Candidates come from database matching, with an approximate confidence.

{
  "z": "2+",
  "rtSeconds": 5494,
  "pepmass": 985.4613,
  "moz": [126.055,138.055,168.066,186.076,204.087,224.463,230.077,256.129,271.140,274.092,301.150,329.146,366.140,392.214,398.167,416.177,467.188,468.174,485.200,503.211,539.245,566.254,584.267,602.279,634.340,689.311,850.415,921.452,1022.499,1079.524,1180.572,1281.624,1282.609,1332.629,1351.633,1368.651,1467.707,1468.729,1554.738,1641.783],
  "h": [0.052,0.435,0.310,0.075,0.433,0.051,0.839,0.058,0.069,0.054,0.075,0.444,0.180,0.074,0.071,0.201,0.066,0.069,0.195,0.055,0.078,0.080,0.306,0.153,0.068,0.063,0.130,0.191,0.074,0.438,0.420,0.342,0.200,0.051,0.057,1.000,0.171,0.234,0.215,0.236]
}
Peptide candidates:
#1 N(+0.98)NVSSVSTTGTATDLESSAK (medium)
#2 NN(+0.98)VSSVSTTGTATDLESSAK (very low)
The fragments leave the site open.
Observed mass: 1968.908 Da
What each peak is for the first candidate: b2 (230.077), a3 (301.150), b3 (329.146), y4 (392.214), b4-H2O (398.167), b4 (416.177), b5-H2O (485.200), b5 (503.211), b6-H2O (584.267), b6 (602.279), y6 (634.340), b7 (689.311), y8 (850.415), y9 (921.452), y10 (1022.499), y11 (1079.524), y12 (1180.572), y13 (1281.624), y14-NH3 (1351.633), y14 (1368.651), y15 (1467.707), y16 (1554.738), y17 (1641.783)

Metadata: The sample was sourced from Homo sapiens. Recorded for this sample: material: cells; strain: 143B.TK- and its rho0 derivative (mixed); method: SILAC labelling, Q Exactive; silac mix: rho0 cells versus parental 143B.TK- cells. Proteins were proteolysed with trypsin. Fragmentation was done with HCD.